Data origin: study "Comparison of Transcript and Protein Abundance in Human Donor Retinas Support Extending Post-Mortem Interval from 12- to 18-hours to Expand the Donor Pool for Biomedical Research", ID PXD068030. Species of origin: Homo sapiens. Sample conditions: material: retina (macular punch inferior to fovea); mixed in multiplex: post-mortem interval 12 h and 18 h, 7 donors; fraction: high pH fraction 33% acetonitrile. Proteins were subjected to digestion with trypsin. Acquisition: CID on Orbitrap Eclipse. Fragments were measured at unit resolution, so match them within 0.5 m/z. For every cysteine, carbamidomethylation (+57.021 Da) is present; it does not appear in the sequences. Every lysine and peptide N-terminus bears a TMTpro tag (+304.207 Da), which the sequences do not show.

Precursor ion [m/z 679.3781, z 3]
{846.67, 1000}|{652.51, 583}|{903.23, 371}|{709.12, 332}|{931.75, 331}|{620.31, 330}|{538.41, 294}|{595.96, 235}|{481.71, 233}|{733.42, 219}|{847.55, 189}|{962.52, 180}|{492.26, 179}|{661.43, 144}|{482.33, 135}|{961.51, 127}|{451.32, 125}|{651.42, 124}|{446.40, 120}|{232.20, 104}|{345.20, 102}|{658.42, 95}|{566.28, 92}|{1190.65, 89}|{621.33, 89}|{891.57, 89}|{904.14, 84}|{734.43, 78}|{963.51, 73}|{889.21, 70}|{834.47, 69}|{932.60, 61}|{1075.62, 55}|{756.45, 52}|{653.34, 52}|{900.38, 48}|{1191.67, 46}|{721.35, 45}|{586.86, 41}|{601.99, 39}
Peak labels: {"232.20": "y2", "345.20": "y3", "492.26": "y4", "620.31": "y5", "733.42": "y6", "961.51": "y8", "601.99": "y11(2+)", "658.42": "y12(2+)", "721.35": "b3", "834.47": "b4", "891.57": "b5", "446.40": "b5(2+)", "962.52": "b6", "1075.62": "b7", "1190.65": "b8", "595.96": "b8(2+)", "652.51": "b9(2+)", "709.12": "b10(2+)", "846.67": "b12(2+)", "903.23": "b13(2+)", "931.75": "b14(2+)", "586.86": "b8-H2O(2+)", "481.71": "y8(2+) or b6(2+)", "621.33": "y5 M+1", "734.43": "y6 M+1", "963.51": "b6 M+1", "1191.67": "b8 M+1"}
Peptide matches:
* WTELGALDILQM(ox)LGR	confident
PTMs: oxidation on M12
Calculated monoisotopic mass: 2035.1097 Da
Mass error: +1.4 ppm
Intensity explained: 78%
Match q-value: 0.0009
From protein: U5 small nuclear ribonucleoprotein 200 kDa helicase (SNRNP200, O75643)
Position in protein: 841-855
Taxon: Homo sapiens
Measured neutral mass: 2035.112 Da
Order not fixed by the main ion series: W1-E3